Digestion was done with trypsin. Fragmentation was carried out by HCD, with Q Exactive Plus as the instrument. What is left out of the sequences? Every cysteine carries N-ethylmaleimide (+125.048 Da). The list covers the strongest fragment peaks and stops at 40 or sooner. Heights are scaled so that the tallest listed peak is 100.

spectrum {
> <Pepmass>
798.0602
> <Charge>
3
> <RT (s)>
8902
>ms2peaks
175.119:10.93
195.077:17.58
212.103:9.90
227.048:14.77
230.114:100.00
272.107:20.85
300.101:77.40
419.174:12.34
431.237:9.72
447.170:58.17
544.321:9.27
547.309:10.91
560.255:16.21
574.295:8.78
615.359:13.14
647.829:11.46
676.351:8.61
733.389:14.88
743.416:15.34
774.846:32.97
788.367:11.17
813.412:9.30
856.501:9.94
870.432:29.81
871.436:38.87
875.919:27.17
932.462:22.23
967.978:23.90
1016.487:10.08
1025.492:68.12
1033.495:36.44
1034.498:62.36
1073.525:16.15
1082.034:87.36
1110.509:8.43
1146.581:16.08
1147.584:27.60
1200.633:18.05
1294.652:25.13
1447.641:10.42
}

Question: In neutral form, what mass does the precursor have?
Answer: 2391.159 Da, which is the difference m/z − 1.00728 multiplied by 3.

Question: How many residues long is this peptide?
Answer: It has 20 residues.

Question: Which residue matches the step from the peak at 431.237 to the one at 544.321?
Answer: For a gap of 113.084, the match is leucine or isoleucine (L/I), with residue mass 113.084.

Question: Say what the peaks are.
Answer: 175.119 y1+ +R, 431.237 y3+ +QQ, 544.321 y4+ +L, 615.359 y5+ +A, 743.416 y6+ +Q, 856.501 y7+ +L, 1200.633 y10+ +SQE, 875.919 y14++, 932.462 y15++ +L, 967.978 y16++ +A, 1025.492 y17++ +D, 1082.034 y18++ +I, 230.114 b2+ +TQ, 1016.487 y17-H2O++, 1073.525 y18-NH3++, 212.103 b2-H2O+

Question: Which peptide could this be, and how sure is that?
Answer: TQIDALCANHSQELQALQQR
Chance of being right: 99%
Probably co-isolated: CAFIYGHEGTLEK, 2+, precursor 796.88. Ions: 300.101 b2+, 447.170 b3+, 547.309 y5+, 560.255 b4+, 676.351 y6+, 813.412 y7+, 870.432 y8+, 1033.495 y9+, 1146.581 y10+